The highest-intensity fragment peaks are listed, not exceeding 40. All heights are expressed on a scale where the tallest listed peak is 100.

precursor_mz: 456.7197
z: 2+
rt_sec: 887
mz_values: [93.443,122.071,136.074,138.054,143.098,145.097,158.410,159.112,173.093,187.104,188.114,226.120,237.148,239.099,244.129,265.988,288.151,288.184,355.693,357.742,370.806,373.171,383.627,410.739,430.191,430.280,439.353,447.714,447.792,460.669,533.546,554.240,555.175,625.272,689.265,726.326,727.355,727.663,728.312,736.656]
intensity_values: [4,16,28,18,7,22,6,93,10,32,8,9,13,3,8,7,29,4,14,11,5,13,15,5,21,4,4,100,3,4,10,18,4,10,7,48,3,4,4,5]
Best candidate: unassigned

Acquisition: Taxonomy: Haloferax mediterranei ATCC 33500. The sample: strain: R-4 (ATCC 33500); material: membrane fraction (detergent micelles); genotype: wild type; treatment: anaerobic with 50 mM nitrate (denitrifying); time: 6 days anaerobic incubation; medium: 20% salt water with 0.5% yeast extract; extract: Triton X-100 solubilised membrane proteins; method: reversed-phase peptide LC, positive ESI QTOF, Auto MS/MS. Digest: trypsin. Fragmentation type: CID.